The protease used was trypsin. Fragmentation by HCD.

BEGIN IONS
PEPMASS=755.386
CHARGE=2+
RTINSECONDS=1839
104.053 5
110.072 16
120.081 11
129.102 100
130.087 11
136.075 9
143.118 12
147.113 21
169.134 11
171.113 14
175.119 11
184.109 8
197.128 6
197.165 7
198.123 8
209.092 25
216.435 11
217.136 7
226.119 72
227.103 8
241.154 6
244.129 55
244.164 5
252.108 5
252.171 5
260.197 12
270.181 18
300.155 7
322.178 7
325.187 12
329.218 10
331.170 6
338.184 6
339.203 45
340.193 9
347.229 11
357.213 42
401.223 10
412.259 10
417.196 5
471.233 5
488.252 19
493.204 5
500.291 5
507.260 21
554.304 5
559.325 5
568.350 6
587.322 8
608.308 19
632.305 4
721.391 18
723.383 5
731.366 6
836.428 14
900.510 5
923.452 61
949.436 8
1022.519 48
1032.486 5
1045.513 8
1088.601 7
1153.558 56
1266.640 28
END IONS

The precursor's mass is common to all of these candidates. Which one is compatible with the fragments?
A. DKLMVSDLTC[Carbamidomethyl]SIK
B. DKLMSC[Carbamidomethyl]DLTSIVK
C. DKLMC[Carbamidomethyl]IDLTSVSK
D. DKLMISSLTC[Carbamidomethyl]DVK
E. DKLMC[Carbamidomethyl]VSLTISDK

(A)
b and y ions that find a matching peak: 14 for A, 7 for B, 7 for C, 7 for D and 7 for E.

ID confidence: secure, 99%
Explained peaks: 129.102: y1-H2O; 226.119: b2-H2O; 923.452: y8; 1153.558: y10; 244.129: b2; 1022.519: y9; 339.203: b3-H2O; 357.213: b3; 1266.640: y11; 147.113: y1; 507.260: y4; 488.252: b4; 608.308: y5; 721.391: y6; 260.197: y2; 130.087: y1-NH3; 347.229: y3; 329.218: a3; 227.103: b2-NH3; 587.322: b5; 559.325: a5; 104.053: imm(M); 417.196: internal SDLT